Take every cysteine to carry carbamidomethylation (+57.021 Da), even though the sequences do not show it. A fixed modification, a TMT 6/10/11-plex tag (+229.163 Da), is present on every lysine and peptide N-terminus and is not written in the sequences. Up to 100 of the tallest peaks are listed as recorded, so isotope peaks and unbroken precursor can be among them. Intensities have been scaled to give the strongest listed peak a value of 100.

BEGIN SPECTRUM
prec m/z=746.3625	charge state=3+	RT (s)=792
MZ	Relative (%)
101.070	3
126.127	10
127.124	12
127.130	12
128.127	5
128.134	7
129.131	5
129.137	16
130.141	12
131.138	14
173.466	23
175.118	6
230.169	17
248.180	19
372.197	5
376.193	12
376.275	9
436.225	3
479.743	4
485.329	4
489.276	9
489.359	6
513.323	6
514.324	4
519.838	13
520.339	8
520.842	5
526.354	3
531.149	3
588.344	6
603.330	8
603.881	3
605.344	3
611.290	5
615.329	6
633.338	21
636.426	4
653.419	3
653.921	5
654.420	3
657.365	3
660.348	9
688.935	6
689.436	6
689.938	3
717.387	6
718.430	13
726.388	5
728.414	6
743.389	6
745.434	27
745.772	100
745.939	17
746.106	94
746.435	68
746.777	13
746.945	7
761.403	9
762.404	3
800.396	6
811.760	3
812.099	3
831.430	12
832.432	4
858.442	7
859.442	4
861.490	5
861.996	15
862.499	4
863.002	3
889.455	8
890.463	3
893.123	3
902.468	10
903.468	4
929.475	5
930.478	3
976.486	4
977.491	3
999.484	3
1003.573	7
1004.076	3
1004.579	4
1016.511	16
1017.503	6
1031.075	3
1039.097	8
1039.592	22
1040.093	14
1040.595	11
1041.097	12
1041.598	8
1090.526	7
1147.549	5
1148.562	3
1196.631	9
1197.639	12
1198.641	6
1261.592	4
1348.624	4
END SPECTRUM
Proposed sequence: QTGSGTQSNMNANEVISNR
ID confidence: 0.99
Molecular formula: C85[13C]4H150N29[15N]O35S
Theoretical neutral mass: 2236.0705 Da
Intensity explained: 28%
Taxon: Chaetomium thermophilum
Peptide ends: one end was not made by the enzyme
Peak labels: y1 at 175.118, y3 at 376.193, y4 at 489.276, y5 at 588.344, y6 at 717.387, y7 at 831.430, y8 at 902.468, y9 at 1016.511, y10 at 1147.549, y11 at 1261.592, y12 at 1348.624, b4 at 603.330, b5 at 660.348, b6 at 761.403, b7 at 889.455, b8 at 976.486, b9 at 1090.526, y9-NH3 at 999.484, b6-H2O at 743.389, immonium Q at 101.070, intact tag at 230.169, reporter at 126.127, reporter at 127.124, reporter at 127.130, reporter at 128.127, reporter at 128.134, reporter at 129.131, reporter at 129.137, reporter at 130.141, reporter at 131.138, b6 M+1 at 762.404, y7 M+1 at 832.432, b7 M+1 at 890.463, y8 M+1 at 903.468, b8 M+1 at 977.491, y10 M+1 at 1148.562

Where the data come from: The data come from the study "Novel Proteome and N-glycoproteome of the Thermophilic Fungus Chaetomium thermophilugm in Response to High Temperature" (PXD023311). This sample is of Thermochaetoides thermophila origin. Experimental condition: strain: CGMCC 3.17990; material: mycelium; medium: CCM medium; time: 3 days growth; temperature: 30, 50 and 55 °C mixed in one TMT set; fraction: 14. Protease used: trypsin. Acquired on Q Exactive Plus with HCD.